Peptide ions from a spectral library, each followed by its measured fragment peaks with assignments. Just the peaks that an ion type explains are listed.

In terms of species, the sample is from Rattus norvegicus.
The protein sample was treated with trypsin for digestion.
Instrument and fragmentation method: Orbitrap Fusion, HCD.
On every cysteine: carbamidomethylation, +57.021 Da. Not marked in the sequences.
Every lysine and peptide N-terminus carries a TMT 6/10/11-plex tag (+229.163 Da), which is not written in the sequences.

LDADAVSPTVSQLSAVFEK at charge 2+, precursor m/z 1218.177
120.081 4 F immonium
171.113 4 internal AV
181.097 8 internal PT-H2O
198.087 3 internal SQ-H2O
199.107 4 internal PT
216.098 4 internal SQ
230.170 92 tag ion
258.144 4 internal AVS
302.098 5 internal DAD
315.167 3 internal VSQ
315.259 12 a1
329.182 5 internal SQL
343.254 14 b1
373.136 4 internal DADA
376.276 32 y1
385.208 7 internal VSPT
458.281 50 b2
487.309 3 y2-H2O
501.324 4 a3
505.319 12 y2
529.319 10 b3
644.346 100 b4
652.387 19 y3
687.387 12 a5
715.383 55 b5
751.456 9 y4
786.457 8 a6
814.451 27 b6
822.493 8 y5
873.489 4 a7
883.472 8 b7-H2O
901.483 23 b7
909.525 8 y6
1022.609 3 y7
1023.617 4 y7 M+1
1267.678 3 b11-H2O
Estimated confidence: high, 99%

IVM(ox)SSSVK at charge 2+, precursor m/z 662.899
230.170 60 tag ion
315.259 32 a1
343.254 32 b1
376.276 21 y1
414.328 30 a2
442.323 17 b2
475.344 8 y2
525.360 6 b3-CH4SO
562.376 9 y3
589.357 1 b3
612.392 4 b4-CH4SO
630.900 100 prec-CH4SO^2
649.408 13 y4
676.384 2 b4
699.423 3 b5-CH4SO
718.426 1 y5-H2O
736.441 11 y5
786.455 7 b6-CH4SO
819.477 20 y6-CH4SO
850.451 1 b6
883.477 1 y6
885.524 3 b7-CH4SO
918.546 23 y7-CH4SO
Estimated confidence: high, 99%

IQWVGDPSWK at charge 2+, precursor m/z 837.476
159.091 4 W immonium
230.170 100 tag ion
315.259 15 a1
343.254 20 b1
376.276 16 y1
443.318 3 a2
471.313 22 b2
562.355 5 y2
629.397 8 a3
649.388 3 y3
657.392 10 b3
728.465 1 a4
746.440 26 y4
756.460 3 b4
813.481 1 b5
918.487 2 y6
928.508 6 b6
1017.556 1 y7
Estimated confidence: high, 99%

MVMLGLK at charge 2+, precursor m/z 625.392
230.170 100 tag ion
333.216 15 a1
361.211 34 b1
376.276 36 y1
432.284 9 a2
460.279 32 b2
489.360 9 y2
546.382 22 y3
563.326 4 a3
591.320 31 b3
659.466 13 y4
676.410 3 a4
704.404 12 b4
761.426 15 b5
790.506 12 y5
846.513 2 a6
874.508 3 b6
889.575 9 y6
Estimated confidence: high, 99%